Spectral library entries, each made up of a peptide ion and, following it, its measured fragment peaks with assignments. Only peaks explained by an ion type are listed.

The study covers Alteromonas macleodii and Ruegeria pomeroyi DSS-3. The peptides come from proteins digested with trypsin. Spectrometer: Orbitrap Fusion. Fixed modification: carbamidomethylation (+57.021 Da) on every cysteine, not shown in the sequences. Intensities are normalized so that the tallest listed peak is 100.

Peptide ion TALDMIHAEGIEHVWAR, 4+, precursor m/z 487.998
157.133 42 int. AL-CO
173.092 95 b2+
175.119 74 y1+
185.128 17 int. AL
187.071 16 int. EG
201.122 21 int. LD-CO
209.103 41 int. HA
219.079 18 int. DM-CO
229.116 38 int. LD
246.155 24 y2+
247.074 17 int. DM
251.150 18 int. IH
300.154 29 int. ALD
334.682 33 y5++
360.160 19 int. LDM
390.199 23 y6-H2O++
432.236 100 y3+
435.553 25 y11+++
435.890 26 y11+++ M+1
531.303 68 y4+
555.270 21 y14+++
584.299 18 y10++
584.798 26 y10++ M+1
652.826 76 y11++
653.329 83 y11++ M+1
668.359 52 y5+
797.406 34 y6+
967.502 33 y8+
1096.550 33 y9+
1167.587 40 y10+
Probability: 99%

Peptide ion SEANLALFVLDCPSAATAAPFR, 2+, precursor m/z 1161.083
175.119 5 y1+
185.164 20 int. VL-CO
213.159 31 int. VL
217.082 17 b2+
228.135 6 int. NL
270.108 5 b3-H2O+
288.119 10 b3+
299.171 17 int. ANL
402.162 15 b4+
419.238 36 y3+
490.277 16 y4+
497.236 11 b5-H2O+
498.223 14 b5-NH3+
515.245 13 b5+
561.315 5 y5+
568.271 14 b6-H2O+
569.258 15 b6-NH3+
586.284 15 b6+
681.355 6 b7-H2O+
682.344 13 b7-NH3+
829.411 6 b8-NH3+
846.431 12 b8+
988.518 42 y10+
1148.549 79 y11+
1263.573 61 y12+
1376.662 100 y13+
1475.724 66 y14+
1622.800 80 y15+
1735.883 38 y16+
1806.919 31 y17+
Probability: 99%